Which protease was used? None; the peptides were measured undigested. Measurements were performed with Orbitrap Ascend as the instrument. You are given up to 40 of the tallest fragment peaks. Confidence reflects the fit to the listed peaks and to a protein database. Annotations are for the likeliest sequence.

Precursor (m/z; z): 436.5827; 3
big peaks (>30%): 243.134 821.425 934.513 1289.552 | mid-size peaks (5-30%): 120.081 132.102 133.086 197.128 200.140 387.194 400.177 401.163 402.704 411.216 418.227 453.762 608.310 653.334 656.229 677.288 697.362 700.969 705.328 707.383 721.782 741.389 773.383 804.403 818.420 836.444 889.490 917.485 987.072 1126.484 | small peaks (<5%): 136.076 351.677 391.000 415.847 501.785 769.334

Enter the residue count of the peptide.
11 amino acid residues.

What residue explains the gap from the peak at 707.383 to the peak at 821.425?
Delta = 114.042; match: asparagine (N) (residue mass 114.043).

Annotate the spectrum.
132.10,y(1) +I
608.31,b(5)
707.38,b(6) +V
821.43,b(7) +N
411.22,b(7)^2+
934.51,b(8) +L
243.13,y(2)-18
804.40,b(7)-17
402.70,b(7)-17^2+
917.49,b(8)-17

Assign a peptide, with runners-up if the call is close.
KHENVVNLIEI (confidence 99%)

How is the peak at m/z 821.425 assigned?
m/z 821.425 is b(7): the first 7 residues (KHENVVN), charge 1+.

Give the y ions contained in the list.
y1.

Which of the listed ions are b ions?
b5, b6, b7 and b8.

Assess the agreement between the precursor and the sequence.
Error in ppm: +1.4 (calculated m/z 436.5821).